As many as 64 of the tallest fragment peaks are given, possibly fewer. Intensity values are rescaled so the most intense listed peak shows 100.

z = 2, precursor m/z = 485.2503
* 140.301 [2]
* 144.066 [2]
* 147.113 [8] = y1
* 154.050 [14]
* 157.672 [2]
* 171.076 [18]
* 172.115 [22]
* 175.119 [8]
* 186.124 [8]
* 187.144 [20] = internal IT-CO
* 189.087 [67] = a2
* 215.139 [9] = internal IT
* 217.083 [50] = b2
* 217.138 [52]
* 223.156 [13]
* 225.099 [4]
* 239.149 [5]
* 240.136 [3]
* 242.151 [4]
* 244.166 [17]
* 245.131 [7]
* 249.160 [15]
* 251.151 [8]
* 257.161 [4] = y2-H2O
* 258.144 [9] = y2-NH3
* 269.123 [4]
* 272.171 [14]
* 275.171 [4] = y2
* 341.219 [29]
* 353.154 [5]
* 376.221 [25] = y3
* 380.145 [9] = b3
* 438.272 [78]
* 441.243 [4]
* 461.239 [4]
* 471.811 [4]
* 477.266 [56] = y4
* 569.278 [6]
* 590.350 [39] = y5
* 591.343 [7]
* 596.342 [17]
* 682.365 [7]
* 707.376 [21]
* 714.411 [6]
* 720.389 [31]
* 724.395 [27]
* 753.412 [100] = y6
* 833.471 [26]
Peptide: SEYITTQK
Match probability: 99%
Elemental formula: C42H68N10O16
Error: +4.7 ppm
Intensity explained: 45%
Backbone bonds with an ion: 6 of 7
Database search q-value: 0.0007
Residues the ladder does not order: S1-E2

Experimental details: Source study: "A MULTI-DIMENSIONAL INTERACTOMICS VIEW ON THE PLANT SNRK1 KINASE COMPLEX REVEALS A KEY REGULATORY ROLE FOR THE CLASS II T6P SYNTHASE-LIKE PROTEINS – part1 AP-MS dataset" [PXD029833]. Species: Arabidopsis thaliana. The proteins underwent trypsin digestion.